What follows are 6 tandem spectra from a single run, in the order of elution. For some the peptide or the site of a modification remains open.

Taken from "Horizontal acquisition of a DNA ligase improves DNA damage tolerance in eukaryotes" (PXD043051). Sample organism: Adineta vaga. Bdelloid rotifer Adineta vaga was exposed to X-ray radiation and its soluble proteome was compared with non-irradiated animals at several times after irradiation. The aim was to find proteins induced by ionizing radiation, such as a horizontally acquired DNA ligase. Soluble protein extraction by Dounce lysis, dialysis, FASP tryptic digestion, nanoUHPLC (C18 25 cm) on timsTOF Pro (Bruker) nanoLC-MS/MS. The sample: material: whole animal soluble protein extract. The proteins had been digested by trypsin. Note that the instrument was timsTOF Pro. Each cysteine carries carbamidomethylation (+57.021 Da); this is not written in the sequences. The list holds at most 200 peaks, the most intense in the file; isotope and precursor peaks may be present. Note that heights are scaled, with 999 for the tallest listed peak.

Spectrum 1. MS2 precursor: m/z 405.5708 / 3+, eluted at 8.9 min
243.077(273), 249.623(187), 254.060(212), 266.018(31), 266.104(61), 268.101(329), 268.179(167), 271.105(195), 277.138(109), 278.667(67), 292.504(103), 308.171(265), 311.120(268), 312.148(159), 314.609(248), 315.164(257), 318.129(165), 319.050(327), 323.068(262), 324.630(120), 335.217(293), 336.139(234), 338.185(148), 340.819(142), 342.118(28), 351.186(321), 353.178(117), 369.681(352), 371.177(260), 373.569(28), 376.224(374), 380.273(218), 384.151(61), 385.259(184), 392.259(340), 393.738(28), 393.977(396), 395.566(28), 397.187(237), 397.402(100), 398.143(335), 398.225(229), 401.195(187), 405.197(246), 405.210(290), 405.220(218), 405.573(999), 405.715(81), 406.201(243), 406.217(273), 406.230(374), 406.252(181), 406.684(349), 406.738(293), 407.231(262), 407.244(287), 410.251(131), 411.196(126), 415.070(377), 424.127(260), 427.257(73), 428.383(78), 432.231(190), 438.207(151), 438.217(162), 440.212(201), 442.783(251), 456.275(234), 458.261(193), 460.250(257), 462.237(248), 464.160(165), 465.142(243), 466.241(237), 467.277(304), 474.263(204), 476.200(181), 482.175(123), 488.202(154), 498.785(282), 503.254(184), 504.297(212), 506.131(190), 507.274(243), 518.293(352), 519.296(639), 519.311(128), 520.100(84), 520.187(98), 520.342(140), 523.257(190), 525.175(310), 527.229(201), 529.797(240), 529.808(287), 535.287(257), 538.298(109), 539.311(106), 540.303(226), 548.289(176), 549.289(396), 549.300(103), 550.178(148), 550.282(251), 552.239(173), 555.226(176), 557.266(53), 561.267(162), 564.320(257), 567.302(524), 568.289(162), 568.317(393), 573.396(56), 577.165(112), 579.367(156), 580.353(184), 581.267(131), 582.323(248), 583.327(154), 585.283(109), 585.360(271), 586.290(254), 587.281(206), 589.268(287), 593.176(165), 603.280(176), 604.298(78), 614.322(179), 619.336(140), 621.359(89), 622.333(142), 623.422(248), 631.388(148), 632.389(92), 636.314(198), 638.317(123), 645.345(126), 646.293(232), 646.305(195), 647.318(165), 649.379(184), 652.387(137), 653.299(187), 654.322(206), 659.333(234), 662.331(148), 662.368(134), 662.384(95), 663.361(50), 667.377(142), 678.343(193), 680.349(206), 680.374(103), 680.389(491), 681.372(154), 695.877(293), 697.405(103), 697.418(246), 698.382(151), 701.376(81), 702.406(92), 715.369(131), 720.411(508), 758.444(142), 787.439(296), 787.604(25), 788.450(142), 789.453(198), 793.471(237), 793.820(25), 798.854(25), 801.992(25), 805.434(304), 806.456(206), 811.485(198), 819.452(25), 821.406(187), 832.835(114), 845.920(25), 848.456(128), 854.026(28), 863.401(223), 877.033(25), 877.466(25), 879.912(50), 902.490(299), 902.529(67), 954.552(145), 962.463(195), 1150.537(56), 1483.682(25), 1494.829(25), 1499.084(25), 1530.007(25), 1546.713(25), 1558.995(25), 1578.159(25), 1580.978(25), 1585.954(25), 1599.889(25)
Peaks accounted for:
| m/z | ion |
|---|---|
| 518.293 | y4 |
| 631.388 | y5 +L |
| 805.434 | y7 +SS |
| 902.490 | y8 +P |
| 529.797 | y9++ +R |
| 697.418 | b6 |
| 456.275 | b8++ +IT |
| 701.376 | y6-NH3 |
| 787.439 | y7-H2O |
| 392.259 | b3-H2O |
| 567.302 | b5-NH3 |
| 680.389 | b6-NH3 |
| 793.471 | b7-NH3 |
| 632.389 | y5 iso1 |
Best candidate: RRPSSLITER
Probability correct: 0.35
Competing matches: other (0.65)

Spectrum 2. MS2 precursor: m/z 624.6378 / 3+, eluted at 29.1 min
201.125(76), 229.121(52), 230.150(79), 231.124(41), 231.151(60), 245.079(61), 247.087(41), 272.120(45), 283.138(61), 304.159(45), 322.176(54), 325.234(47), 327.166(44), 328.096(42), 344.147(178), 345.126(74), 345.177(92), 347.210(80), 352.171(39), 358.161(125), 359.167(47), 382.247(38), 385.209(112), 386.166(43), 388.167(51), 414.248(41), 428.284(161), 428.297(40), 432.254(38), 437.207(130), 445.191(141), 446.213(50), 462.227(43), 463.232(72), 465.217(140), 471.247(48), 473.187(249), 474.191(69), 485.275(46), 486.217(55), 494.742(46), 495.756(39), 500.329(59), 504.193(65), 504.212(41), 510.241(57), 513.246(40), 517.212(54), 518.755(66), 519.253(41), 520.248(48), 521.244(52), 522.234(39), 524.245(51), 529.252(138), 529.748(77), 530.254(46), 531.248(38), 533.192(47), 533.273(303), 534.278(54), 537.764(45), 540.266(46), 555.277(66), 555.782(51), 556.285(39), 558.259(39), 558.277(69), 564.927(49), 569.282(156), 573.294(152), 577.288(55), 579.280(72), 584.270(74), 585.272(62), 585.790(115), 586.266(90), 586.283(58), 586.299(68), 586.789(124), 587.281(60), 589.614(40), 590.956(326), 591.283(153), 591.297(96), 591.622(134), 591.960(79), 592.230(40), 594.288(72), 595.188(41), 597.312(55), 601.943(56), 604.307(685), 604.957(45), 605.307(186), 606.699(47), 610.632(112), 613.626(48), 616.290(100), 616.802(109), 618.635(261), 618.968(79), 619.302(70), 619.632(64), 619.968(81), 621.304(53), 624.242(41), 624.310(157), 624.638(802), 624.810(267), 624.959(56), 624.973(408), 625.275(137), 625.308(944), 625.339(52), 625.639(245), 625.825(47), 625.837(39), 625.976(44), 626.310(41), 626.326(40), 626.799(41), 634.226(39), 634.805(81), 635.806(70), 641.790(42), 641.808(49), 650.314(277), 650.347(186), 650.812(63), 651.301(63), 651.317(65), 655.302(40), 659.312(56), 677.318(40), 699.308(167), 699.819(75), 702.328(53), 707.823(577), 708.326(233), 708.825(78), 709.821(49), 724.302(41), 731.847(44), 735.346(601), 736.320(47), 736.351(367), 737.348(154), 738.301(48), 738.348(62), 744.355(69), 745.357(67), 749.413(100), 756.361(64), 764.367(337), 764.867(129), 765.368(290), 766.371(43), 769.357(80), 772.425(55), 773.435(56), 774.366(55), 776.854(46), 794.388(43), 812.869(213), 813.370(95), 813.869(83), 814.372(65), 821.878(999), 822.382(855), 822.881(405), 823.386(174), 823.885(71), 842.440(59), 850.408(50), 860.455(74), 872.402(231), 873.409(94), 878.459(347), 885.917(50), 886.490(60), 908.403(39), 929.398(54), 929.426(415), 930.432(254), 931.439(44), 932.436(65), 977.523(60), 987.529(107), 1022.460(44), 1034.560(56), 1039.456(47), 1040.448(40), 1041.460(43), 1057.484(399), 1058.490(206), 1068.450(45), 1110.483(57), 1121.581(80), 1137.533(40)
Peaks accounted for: none
Best candidate: not identified

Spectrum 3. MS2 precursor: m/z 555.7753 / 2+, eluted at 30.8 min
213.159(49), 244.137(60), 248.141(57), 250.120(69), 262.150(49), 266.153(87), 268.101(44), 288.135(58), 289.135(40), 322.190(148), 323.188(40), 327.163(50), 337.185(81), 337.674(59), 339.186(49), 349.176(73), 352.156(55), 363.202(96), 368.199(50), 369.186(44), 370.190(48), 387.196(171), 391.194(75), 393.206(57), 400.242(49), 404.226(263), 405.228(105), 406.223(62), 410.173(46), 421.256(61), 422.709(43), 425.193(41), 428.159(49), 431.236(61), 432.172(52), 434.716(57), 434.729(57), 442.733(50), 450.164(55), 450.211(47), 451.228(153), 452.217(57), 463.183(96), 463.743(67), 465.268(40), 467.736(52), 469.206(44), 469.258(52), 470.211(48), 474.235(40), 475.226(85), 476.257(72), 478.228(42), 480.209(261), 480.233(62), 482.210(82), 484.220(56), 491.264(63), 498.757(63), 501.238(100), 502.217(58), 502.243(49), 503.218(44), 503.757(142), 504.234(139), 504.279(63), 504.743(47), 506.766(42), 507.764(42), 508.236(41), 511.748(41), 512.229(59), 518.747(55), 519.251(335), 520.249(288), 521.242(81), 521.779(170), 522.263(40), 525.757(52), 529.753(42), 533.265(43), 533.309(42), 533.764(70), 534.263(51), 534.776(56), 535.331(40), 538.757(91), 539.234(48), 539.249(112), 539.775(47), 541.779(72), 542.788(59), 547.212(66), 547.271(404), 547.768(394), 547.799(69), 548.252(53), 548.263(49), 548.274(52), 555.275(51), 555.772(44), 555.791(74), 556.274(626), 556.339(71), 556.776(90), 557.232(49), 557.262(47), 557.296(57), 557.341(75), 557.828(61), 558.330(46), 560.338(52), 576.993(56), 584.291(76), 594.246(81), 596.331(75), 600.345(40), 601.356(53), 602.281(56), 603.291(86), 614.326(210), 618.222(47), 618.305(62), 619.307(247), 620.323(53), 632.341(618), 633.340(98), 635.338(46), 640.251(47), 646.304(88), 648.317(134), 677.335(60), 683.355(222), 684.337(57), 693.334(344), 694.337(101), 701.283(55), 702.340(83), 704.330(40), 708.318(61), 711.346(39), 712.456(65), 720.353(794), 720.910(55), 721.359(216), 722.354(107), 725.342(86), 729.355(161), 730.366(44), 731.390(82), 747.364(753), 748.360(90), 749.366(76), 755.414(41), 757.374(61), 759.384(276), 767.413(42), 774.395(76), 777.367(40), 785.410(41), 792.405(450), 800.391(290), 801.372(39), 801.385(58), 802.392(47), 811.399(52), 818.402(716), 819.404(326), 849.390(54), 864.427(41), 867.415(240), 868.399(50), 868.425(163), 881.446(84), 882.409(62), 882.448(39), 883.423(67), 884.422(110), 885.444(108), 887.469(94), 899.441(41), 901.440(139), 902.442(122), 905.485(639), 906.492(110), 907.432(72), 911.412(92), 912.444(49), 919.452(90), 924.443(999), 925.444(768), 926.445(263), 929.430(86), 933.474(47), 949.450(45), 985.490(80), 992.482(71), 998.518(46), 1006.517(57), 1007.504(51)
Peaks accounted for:
| m/z | ion |
|---|---|
| 262.150 | y2 +SR |
| 619.307 | y5 +VEE |
| 867.415 | y7 +FT |
| 924.443 | y8 +G |
| 391.194 | b4 |
| 720.353 | b7 +TVE |
| 849.390 | b8 +E |
| 244.137 | y2-H2O |
| 502.217 | y4-H2O |
| 602.281 | y5-NH3 |
| 907.432 | y8-NH3 |
| 474.235 | b5-H2O |
| 702.340 | b7-H2O |
| 363.202 | a4 |
| 547.271 | prec-NH3++ |
| 555.772 | prec++ |
| 547.768 | prec-NH3++ iso1 |
| 721.359 | b7 iso1 |
| 868.425 | y7 iso1 |
| 925.444 | y8 iso1 |
| 926.445 | y8 iso2 |
Best candidate: SVGFTVEESR
Probability correct: 0.85
Competing matches: other (0.15)

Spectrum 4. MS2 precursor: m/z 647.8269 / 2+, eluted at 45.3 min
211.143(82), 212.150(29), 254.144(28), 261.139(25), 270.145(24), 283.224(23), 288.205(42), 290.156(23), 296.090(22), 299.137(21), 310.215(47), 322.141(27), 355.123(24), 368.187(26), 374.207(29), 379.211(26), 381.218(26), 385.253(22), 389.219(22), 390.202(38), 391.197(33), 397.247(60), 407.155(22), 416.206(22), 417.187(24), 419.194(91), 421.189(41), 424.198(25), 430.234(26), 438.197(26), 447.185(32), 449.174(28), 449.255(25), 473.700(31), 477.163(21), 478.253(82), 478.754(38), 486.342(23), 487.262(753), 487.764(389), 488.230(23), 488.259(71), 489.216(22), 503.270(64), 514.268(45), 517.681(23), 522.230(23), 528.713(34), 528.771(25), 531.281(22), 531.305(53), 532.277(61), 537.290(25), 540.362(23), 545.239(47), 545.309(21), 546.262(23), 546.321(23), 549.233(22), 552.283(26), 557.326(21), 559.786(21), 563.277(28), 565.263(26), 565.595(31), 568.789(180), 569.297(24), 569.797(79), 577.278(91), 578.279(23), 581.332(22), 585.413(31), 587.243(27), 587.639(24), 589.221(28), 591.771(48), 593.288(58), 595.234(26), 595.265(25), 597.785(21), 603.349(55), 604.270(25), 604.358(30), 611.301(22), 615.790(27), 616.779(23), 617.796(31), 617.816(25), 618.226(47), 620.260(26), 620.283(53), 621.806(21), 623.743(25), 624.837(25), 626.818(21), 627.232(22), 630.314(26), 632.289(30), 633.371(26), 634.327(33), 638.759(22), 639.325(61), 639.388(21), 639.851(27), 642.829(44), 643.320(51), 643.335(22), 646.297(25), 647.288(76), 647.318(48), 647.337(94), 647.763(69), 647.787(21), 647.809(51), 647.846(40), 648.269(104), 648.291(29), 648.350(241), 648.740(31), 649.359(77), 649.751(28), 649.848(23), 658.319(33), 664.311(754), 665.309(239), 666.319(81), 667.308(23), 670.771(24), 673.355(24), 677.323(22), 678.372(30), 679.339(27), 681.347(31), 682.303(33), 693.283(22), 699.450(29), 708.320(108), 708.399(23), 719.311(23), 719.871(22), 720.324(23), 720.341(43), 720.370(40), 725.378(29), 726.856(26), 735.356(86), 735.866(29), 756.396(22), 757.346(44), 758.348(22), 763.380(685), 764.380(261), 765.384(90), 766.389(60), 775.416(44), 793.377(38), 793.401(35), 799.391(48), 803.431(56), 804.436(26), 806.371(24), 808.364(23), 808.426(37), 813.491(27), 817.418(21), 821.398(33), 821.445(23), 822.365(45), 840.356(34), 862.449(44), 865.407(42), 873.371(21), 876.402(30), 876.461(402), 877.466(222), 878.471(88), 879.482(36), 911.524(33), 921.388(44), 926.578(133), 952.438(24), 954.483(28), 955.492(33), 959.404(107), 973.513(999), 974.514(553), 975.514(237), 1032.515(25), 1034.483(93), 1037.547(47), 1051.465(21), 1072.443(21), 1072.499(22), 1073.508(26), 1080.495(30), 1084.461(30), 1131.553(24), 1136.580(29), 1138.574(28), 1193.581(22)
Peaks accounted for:
| m/z | ion |
|---|---|
| 775.416 | y6 |
| 876.461 | y7 +T |
| 973.513 | y8 +P |
| 487.262 | y8++ |
| 1136.580 | y9 +Y |
| 568.789 | y9++ |
| 322.141 | b3 +ASY |
| 419.194 | b4 +P |
| 379.211 | y6-H2O++ |
| 955.492 | y8-H2O |
| 478.253 | y8-H2O++ |
| 559.786 | y9-H2O++ |
| 391.197 | a4 |
| 478.754 | y8-H2O++ iso1 |
| 487.764 | y8++ iso1 |
| 569.297 | y9++ iso1 |
| 877.466 | y7 iso1 |
| 878.471 | y7 iso2 |
| 879.482 | y7 iso3 |
| 974.514 | y8 iso1 |
| 975.514 | y8 iso2 |
Best candidate: ASYPTHTYLNK
Probability correct: 0.40
Competing matches: other (0.60)

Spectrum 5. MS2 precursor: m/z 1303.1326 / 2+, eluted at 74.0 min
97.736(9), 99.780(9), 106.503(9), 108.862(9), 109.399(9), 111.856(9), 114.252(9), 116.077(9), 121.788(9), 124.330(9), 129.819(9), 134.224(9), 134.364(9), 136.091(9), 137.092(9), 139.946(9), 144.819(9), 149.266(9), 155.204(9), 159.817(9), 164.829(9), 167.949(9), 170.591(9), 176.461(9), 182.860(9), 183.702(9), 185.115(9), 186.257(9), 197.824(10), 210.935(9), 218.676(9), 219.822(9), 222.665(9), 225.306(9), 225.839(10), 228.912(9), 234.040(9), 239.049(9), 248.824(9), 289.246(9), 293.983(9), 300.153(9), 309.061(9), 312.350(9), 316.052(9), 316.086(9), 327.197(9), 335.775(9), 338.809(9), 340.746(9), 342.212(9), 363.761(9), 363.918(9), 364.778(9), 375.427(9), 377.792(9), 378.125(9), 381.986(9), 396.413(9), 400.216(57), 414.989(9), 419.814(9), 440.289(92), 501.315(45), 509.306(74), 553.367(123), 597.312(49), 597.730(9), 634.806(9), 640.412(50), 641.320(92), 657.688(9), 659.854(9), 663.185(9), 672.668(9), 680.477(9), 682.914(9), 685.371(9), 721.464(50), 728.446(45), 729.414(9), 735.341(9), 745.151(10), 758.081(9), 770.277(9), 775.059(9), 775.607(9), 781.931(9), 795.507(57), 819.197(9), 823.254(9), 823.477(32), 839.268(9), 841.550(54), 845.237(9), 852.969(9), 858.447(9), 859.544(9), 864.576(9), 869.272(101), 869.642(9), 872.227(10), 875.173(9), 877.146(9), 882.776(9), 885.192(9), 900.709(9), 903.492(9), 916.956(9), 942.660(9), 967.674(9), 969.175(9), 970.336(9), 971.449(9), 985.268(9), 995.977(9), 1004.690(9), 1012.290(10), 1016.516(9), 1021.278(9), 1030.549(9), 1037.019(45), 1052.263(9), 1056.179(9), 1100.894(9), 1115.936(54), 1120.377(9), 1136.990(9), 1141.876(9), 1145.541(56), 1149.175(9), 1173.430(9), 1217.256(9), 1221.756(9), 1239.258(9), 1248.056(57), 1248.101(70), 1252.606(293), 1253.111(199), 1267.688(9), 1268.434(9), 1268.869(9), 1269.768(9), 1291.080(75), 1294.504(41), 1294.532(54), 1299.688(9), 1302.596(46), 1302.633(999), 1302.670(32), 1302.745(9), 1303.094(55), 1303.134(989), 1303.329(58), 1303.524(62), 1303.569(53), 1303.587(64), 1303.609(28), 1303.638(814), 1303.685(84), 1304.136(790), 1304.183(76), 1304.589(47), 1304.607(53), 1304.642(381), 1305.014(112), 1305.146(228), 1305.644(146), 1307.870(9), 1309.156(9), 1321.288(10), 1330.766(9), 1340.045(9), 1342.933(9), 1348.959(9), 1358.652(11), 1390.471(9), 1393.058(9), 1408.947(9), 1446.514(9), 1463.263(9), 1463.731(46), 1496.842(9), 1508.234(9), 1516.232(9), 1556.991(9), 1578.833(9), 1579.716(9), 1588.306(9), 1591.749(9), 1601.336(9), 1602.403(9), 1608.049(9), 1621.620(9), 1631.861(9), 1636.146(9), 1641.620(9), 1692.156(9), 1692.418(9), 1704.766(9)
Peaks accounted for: none
Best candidate: unassigned

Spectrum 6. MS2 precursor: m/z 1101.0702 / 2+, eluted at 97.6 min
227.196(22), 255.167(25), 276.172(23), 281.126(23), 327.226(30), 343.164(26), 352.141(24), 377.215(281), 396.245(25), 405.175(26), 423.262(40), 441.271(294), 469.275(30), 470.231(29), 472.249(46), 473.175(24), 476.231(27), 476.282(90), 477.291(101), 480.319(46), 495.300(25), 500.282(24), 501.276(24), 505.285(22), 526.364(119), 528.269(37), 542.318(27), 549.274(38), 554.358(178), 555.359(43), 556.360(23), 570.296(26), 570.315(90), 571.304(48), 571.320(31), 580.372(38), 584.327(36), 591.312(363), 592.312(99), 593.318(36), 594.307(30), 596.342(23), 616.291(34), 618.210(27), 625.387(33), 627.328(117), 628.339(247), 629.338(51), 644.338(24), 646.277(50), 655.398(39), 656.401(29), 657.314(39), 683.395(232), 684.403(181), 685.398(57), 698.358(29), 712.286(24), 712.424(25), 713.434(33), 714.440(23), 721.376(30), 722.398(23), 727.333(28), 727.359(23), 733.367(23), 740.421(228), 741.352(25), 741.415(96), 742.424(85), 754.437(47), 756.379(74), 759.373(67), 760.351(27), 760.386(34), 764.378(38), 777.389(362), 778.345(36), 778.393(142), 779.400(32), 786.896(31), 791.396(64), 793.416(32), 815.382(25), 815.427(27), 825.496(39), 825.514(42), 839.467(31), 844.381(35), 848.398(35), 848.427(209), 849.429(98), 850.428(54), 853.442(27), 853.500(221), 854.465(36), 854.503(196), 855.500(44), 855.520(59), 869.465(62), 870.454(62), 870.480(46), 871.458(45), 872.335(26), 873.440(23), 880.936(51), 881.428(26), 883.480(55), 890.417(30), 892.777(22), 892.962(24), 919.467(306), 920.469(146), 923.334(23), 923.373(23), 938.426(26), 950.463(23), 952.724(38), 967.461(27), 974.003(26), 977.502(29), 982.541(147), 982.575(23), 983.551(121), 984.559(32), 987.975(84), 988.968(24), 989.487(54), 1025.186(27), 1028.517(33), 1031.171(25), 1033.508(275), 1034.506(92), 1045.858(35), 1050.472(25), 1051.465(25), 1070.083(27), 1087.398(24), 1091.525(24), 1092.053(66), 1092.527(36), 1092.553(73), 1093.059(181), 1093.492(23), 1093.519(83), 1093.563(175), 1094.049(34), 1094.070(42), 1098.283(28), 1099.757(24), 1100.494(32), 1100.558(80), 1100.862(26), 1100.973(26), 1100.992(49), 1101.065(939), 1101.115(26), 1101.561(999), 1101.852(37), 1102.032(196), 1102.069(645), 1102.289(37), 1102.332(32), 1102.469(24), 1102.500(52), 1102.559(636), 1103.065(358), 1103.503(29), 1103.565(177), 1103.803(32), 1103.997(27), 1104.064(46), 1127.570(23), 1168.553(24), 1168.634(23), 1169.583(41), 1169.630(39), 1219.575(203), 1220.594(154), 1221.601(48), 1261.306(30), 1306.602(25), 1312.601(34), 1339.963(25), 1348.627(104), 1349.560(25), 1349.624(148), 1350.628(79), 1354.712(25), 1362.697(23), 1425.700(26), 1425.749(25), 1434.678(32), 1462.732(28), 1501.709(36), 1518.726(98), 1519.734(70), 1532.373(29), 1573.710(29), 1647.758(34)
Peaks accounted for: none
Best candidate: unassigned